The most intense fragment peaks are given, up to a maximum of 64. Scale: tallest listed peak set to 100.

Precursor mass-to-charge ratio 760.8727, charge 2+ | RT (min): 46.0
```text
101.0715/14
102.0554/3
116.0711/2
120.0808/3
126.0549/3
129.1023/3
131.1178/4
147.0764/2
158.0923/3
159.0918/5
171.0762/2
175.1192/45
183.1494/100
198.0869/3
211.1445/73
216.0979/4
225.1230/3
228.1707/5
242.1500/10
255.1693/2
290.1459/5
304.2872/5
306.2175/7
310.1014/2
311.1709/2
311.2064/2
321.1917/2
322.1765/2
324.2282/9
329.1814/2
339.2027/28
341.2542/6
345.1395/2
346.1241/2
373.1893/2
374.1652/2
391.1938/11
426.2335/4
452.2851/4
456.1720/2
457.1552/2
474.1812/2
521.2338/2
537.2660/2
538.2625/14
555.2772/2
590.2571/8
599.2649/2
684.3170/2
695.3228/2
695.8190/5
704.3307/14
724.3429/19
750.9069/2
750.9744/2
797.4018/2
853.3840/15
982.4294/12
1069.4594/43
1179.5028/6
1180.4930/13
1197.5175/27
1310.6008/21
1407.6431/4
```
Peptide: LPLQSEEWFTDR
Reliability: 99%
PTMs: none; Molecular formula: C69H101N17O22; Monoisotopic mass: 1519.7307 Da; Mass error: +0.1 ppm; Matched intensity: 91%; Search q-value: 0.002; Neutral mass: 1519.731 Da; Termini: one end was not made by the enzyme
Annotation:
mz,ion
183.1494,a2+
211.1445,b2+
175.1192,y1+
1069.4594,y8+
339.2027,int. PLQ
1197.5175,y9+
1310.6008,y10+
724.3429,y5+
853.3840,y6+
101.0715,Q immonium
704.3307,y11++
538.2625,y4+
1180.4930,y9-NH3+
982.4294,y7+
391.1938,y3+
242.1500,int. LQ
324.2282,b3+
590.2571,y9-H2O++
306.2175,b3-H2O+
1179.5028,y9-H2O+
159.0918,W immonium
695.8190,y11-NH3++
290.1459,y2+
426.2335,int. PLQS
452.2851,b4+
216.0979,int. QS
1407.6431,y11+
120.0808,F immonium
158.0923,y1-NH3+
198.0869,int. QS-H2O
102.0554,E immonium
329.1814,int. LQS
684.3170,int. PLQSEE
555.2772,int. PLQSE
474.1812,int. QSEE
311.1709,int. LQS-H2O
695.3228,y11-H2O++
599.2649,y9++
797.4018,b7+
345.1395,int. QSE
521.2338,y4-NH3+
346.1241,int. SEE
374.1652,y3-NH3+

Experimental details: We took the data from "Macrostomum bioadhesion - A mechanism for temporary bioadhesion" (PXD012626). Organism: Macrostomum lignano. Proteins were digested with trypsin. Acquired on Q Exactive with HCD.